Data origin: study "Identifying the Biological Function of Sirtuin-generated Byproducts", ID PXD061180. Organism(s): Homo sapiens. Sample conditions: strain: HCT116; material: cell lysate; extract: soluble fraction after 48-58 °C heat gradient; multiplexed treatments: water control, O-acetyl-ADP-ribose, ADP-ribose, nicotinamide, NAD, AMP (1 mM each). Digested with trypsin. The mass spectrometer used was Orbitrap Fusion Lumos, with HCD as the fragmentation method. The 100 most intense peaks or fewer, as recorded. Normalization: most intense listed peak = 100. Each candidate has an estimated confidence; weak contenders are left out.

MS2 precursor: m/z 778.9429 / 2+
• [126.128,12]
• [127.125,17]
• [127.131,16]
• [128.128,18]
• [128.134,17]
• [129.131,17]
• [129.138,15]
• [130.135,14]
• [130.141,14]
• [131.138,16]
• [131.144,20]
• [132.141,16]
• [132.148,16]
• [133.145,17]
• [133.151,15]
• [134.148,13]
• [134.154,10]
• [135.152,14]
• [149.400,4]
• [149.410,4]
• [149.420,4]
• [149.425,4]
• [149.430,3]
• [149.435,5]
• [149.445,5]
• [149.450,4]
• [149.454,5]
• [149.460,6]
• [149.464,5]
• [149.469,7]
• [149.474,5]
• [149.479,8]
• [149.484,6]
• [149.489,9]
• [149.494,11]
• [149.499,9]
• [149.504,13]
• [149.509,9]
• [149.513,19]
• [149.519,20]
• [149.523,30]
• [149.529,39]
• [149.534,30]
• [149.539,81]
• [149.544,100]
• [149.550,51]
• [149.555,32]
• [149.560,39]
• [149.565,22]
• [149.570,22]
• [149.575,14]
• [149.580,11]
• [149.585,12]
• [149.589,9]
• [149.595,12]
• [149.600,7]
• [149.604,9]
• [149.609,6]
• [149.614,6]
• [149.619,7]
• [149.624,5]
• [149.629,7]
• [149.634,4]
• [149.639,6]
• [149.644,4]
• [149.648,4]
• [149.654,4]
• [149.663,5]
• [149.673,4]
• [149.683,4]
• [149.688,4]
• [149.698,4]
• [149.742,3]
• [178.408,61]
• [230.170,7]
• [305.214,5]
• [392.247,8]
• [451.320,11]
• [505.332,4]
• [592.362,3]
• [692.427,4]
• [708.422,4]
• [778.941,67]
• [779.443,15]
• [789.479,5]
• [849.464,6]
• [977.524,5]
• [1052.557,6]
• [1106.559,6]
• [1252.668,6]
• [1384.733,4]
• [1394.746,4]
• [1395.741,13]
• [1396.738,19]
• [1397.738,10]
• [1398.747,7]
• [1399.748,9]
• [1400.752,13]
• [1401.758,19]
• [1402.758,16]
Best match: (+304.21)-SISQEQEK(+304.21) - very likely
Modified residues: a TMTpro tag on the N-terminus and a TMTpro tag on K8
Calculated mass: 1555.8703 Da
Precursor error: +0.6 ppm
Matched intensity: 30%
Bond coverage: 6 of 7
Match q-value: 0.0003
Protein's organism: Homo sapiens
Observed mass: 1555.871 Da
Interpreted peaks: 778.941 prec^2, 131.144 reporter, 128.128 reporter, 129.131 reporter, 127.125 reporter, 128.134 reporter, 133.145 reporter, 132.148 reporter, 132.141 reporter, 131.138 reporter, 127.131 reporter, 779.443 prec^2 iso1, 133.151 reporter, 129.138 reporter, 130.141 reporter, 130.135 reporter, 135.152 reporter, 134.148 reporter, 126.128 reporter, 451.320 y1, 134.154 reporter, 392.247 b1, 1106.559 b7, 1052.557 y6, 849.464 b5, 305.214 cleaved tag, 977.524 b6, 708.422 y3, 505.332 b2, 592.362 b3